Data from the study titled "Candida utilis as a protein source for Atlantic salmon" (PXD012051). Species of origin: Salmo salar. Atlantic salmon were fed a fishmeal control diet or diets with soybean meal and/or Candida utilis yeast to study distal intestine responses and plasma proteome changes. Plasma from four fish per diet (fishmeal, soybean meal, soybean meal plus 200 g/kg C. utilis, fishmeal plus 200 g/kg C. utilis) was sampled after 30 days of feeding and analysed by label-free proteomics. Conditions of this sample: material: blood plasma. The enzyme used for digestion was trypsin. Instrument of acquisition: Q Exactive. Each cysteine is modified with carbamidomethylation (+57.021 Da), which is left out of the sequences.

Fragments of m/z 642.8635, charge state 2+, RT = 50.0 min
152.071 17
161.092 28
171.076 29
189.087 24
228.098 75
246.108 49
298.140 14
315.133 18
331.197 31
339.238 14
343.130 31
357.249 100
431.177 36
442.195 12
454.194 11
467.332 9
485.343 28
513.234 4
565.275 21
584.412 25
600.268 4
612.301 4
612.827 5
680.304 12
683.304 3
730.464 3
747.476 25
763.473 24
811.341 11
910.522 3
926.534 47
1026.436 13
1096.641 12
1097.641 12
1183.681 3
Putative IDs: none found
Measured neutral mass: 1283.712 Da